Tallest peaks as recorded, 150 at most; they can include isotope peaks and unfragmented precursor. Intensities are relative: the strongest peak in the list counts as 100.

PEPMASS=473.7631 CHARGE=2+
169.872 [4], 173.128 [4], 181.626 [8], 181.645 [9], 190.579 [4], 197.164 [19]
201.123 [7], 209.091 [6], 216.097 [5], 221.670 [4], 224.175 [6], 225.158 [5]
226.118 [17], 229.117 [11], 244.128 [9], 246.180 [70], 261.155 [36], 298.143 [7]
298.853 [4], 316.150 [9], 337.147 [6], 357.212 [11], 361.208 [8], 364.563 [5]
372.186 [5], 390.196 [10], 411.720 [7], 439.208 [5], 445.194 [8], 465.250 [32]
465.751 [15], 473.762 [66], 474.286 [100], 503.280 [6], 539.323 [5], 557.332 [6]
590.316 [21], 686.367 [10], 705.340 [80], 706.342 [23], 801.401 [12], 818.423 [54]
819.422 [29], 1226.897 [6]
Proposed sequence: KIDSLENK
ID confidence: firm, 99%
Other candidates: nothing close
Calculated mass: 945.5131 Da
Mass error: -1.5 ppm
Explained intensity: 62%
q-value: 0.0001
Measured neutral mass: 945.512 Da
Residues the ladder does not order: N7-K8
Matched peaks: 261.16 y2, 390.20 y3, 503.28 y4, 590.32 y5, 705.34 y6, 818.42 y7, 357.21 b3, 557.33 b5, 686.37 b6, 244.13 y2-17, 372.19 y3-18, 801.40 y7-17, 224.18 b2-18, 225.16 b2-17, 539.32 b5-18, 465.25 precursor-17^2, 473.76 precursor^2, 173.13 internal SL-28, 201.12 internal SL, 229.12 internal ID, 316.15 internal IDS, 445.19 internal DSLE, 465.75 precursor-17^2 M+1, 706.34 y6 M+1, 819.42 y7 M+1

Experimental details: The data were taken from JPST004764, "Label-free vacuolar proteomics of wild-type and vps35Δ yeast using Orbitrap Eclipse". Organism(s): Saccharomyces cerevisiae. The sample: strain: BY4741; material: isolated vacuoles; genotype: vps35 deletion; time: stationary phase. Protease used: trypsin. Fragment spectra were generated by HCD and measured on Orbitrap Eclipse.